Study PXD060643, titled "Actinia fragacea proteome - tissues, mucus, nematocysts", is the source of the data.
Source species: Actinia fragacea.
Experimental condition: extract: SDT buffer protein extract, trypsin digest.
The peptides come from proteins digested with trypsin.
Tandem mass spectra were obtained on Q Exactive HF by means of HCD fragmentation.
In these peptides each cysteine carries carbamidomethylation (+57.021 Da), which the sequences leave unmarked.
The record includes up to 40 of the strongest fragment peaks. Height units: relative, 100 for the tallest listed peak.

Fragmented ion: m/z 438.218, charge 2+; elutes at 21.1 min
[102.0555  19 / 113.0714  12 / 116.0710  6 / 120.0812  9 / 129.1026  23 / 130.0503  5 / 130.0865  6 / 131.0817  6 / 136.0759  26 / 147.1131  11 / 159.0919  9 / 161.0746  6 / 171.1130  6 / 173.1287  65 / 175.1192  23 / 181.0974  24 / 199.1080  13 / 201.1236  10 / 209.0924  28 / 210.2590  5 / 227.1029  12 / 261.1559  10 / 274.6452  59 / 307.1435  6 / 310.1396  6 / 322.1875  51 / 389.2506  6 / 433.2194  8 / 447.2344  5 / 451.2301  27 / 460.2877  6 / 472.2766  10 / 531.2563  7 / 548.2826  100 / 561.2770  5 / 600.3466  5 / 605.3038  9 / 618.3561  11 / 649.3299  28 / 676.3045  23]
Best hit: EPTPEFR 0.99
Calculated mass: 874.4185 Da
Intensity explained: 55%
Bond coverage: 5 of 6
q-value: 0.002
Protein: beta-N-acetylhexosaminidase (LOC116300351, A0A6P8IF06)
Location: 112-118
Observed mass: 874.421 Da
Specificity: one end was not made by the enzyme
Peak assignments:
- a1, 102.0555
- imm(F), 120.0812
- y1, 175.1192
- a2, 199.1080
- b2-H2O, 209.0924
- b2, 227.1029
- y4^2+, 274.6452
- b3-H2O, 310.1396
- y2, 322.1875
- y3-H2O, 433.2194
- y3, 451.2301
- y4-NH3, 531.2563
- y4, 548.2826
- y5, 649.3299